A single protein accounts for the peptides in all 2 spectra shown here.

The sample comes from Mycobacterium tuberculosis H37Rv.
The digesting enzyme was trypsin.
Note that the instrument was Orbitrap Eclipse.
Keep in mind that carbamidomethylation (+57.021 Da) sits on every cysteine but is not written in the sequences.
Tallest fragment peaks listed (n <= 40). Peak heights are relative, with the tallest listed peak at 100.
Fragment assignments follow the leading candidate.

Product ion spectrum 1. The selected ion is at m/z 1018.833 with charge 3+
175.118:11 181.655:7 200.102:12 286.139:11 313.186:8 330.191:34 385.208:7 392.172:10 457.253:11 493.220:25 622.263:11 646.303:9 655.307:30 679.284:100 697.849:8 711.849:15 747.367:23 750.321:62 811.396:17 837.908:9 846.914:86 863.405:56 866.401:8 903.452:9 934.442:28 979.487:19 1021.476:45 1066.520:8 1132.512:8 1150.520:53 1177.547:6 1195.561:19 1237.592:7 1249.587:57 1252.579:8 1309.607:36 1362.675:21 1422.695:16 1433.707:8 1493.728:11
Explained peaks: y1 +R (175.118); y3 +GC (392.172); y4 +T (493.220); y5 +E (622.263); y6 +G (679.284); y7 +A (750.321); y8 +L (863.405); y9 +A (934.442); y10 +S (1021.476); y11 +E (1150.520); y12 +V (1249.587); y13 +I (1362.675); y14 +A (1433.707); b3 +DGL (286.139); b4 +V (385.208); b9 (866.401); b10 +L (979.487); b11 +S (1066.520); b12 +E (1195.561); b13 +G (1252.579); b14 +G (1309.607); b14++ (655.307); b15 +L (1422.695); b15++ (711.849); b16 +A (1493.728); b16++ (747.367); b17++ +Q (811.396); b18++ +A (846.914); b19++ +I (903.452); y11-H2O (1132.512); b12-H2O (1177.547); b14-H2O++ (646.303); b18-H2O++ (837.908); int. AQ (200.102); int. LAQ (313.186)
Sequence: DGLVSAAHDLSEGGLAQAIVESALAGETGCR (confidence 99%)

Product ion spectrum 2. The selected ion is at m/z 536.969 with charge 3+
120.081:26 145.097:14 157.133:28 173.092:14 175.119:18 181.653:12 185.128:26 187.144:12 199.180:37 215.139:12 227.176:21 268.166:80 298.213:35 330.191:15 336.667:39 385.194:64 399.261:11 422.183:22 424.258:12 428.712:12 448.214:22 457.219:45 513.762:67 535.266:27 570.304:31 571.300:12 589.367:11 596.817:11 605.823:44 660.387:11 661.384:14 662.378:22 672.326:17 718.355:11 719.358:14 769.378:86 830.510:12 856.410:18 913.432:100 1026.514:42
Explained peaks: y1 +R (175.119); y3 +CS (422.183); y4 +L (535.266); y5 +H (672.326); y5++ (336.667); y6 +P (769.378); y6++ (385.194); y7 +S (856.410); y7++ (428.712); y8 +G (913.432); y8++ (457.219); y9 +L (1026.514); y9++ (513.762); y10++ +L (570.304); y11++ +A (605.823); b2 +AT (173.092); b4 +LL (399.261); y8-H2O++ (448.214); y11-H2O++ (596.817); b3-H2O (268.166); a2 (145.097); int. LA-CO (157.133); int. LA (185.128); int. TL-CO (187.144); int. LL-CO (199.180); int. TL (215.139); int. LL (227.176); int. LLA (298.213)
Sequence: ATLLALLGSPHLCSR (confidence 99%)

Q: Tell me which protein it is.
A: Phosphoribosylformylglycinamidine synthase subunit PurL (purL, P9WHL7).

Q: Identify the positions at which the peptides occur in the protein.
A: ATLLALLGSPHLCSR (432-446), DGLVSAAHDLSEGGLAQAIVESALAGETGCR (653-683).

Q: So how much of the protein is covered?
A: Coverage 6% (46/766 residues).